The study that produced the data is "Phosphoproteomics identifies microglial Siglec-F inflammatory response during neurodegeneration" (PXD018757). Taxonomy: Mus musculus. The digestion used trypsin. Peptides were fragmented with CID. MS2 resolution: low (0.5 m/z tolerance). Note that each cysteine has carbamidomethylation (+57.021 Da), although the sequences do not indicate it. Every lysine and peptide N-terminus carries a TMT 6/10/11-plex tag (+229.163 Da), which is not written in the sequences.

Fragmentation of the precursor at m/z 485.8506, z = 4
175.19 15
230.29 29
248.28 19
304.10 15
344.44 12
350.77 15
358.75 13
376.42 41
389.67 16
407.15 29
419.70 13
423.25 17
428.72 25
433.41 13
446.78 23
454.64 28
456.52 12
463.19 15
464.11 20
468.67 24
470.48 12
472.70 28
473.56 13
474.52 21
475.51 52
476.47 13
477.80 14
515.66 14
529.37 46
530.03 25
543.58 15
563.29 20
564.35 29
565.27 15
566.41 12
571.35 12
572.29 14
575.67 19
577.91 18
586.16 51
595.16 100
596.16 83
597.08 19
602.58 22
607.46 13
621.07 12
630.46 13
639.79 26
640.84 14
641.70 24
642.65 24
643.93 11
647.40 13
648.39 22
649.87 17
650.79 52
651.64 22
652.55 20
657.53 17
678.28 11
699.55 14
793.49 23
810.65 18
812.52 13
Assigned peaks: 376.42 -> y1, 564.35 -> y6++, 464.11 -> b4++, 657.53 -> y4, 350.77 -> b2++, 621.07 -> y7++
Candidates:
- KLILKPAIK [90%]
Mods: only the fixed ones; Mass error: -0.0 ppm; Matched intensity: 9%; Bonds covered: 5 of 8; Protein's organism: Mus musculus; Neutral mass: 1939.373 Da